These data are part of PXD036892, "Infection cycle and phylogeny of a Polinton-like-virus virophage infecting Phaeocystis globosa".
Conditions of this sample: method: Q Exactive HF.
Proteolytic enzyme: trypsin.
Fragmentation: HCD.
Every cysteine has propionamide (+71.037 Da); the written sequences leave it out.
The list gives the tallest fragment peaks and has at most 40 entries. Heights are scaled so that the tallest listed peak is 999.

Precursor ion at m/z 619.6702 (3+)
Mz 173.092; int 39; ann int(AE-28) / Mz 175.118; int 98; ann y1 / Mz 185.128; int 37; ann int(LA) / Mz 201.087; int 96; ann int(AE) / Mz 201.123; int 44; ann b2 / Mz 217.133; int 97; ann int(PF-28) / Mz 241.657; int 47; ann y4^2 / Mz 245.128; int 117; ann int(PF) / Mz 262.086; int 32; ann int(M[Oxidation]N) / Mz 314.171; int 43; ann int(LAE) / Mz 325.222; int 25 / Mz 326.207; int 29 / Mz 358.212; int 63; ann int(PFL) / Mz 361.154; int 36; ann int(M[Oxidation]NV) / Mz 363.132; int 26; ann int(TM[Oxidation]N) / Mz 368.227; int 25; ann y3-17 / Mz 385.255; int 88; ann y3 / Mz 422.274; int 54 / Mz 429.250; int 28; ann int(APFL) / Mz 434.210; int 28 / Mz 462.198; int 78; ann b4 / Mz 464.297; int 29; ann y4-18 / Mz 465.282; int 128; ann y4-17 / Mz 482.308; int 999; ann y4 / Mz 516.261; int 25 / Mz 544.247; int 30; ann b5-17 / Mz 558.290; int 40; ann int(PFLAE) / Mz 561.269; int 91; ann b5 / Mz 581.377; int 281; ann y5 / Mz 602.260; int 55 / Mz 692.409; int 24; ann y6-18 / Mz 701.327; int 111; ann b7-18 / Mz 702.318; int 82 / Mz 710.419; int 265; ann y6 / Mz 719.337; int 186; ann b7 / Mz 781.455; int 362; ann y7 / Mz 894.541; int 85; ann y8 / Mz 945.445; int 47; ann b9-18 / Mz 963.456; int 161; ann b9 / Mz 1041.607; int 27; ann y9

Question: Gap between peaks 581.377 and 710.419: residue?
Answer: A gap of 129.042 fits glutamate (E), residue mass 129.043.

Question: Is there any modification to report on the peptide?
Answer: Reportable modification: yes; oxidation on M3.

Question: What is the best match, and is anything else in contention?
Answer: VTM[Oxidation]NVSAPFLAEVPPLR, probability 0.99